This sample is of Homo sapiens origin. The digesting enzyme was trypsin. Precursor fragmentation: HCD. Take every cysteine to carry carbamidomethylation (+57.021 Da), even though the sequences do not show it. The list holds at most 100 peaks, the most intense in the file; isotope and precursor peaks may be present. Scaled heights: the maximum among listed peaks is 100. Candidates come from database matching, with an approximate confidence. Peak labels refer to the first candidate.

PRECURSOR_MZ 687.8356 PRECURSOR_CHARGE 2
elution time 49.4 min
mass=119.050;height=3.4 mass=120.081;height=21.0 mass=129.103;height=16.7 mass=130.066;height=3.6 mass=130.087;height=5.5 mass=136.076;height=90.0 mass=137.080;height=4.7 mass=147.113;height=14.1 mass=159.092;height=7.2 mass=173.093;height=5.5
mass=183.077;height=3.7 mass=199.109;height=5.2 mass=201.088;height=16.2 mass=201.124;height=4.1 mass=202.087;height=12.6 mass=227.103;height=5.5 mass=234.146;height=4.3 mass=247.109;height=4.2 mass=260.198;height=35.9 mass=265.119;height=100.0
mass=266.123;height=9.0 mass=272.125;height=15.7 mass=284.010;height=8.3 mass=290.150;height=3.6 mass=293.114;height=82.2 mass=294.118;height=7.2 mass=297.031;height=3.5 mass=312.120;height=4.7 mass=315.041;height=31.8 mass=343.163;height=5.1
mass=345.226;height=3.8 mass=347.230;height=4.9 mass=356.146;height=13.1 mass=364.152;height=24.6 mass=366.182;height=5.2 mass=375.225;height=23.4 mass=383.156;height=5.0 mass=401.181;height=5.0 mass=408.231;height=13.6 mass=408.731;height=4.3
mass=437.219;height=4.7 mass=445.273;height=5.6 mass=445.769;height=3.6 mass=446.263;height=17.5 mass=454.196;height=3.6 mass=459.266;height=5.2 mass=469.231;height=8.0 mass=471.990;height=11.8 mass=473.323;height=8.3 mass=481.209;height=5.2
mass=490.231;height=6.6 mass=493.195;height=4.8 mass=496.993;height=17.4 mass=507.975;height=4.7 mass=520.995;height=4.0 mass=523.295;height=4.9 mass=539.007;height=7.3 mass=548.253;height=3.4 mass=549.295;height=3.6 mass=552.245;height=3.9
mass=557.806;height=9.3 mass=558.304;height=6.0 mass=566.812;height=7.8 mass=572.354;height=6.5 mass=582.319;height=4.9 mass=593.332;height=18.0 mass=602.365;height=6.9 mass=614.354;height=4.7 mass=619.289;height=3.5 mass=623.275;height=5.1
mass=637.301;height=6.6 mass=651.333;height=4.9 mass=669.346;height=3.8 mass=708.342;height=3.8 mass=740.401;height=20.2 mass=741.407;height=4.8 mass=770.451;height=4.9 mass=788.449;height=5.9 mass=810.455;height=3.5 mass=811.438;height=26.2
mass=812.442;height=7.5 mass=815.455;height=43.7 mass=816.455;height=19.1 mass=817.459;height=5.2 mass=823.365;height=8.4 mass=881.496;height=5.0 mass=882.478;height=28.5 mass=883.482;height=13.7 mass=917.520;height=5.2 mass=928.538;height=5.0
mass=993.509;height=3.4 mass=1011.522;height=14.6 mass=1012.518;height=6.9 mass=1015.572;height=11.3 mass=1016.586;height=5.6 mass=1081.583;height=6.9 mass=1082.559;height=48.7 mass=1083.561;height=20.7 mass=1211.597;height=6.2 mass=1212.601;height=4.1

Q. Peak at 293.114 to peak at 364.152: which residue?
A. The peaks are 71.038 apart, matching alanine (A) with residue mass 71.037.

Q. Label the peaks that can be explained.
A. 265.12 a2, 136.08 imm(Y), 293.11 b2, 1082.56 y10, 260.20 y2, 882.48 y8, 811.44 y7, 364.15 b3, 375.23 y3, 120.08 imm(F), 1083.56 y10 iso1, 740.40 y6, 593.33 y5, 446.26 y4, 129.10 y1-18, 201.09 int EA, 272.13 int AEA, 1011.52 y9, 147.11 y1, 883.48 y8 iso1, 266.12 a2 iso1, 812.44 y7 iso1, 294.12 b2 iso1, 1012.52 y9 iso1, 1211.60 y11, 173.09 int EA-28, 130.09 y1-17, 366.18 int AFF, 481.21 int FFAN[Deamidated], 343.16 int AEAA, 493.20 b4, 741.41 y6 iso1, 437.22 int AAFF, 137.08 imm(Y) iso1, 1212.60 y11 iso1, 183.08 int EA-18, 290.15 int AAF, 993.51 y9-18

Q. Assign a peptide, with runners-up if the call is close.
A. YEAEAAFFAN[Deamidated]LK
Assignment confidence: high

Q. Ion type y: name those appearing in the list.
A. y1, y2, y3, y4, y5, y6, y7, y8, y9, y10 and y11.

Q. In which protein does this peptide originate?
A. cGMP-dependent protein kinase 1 (PRKG1, Q13976), residues 345 to 356.

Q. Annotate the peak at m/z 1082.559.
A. The peak at m/z 1082.559 comes from y10, that is, the last 10 residues (AEAAFFANLK), charge 1+.

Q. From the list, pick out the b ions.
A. b2, b3 and b4.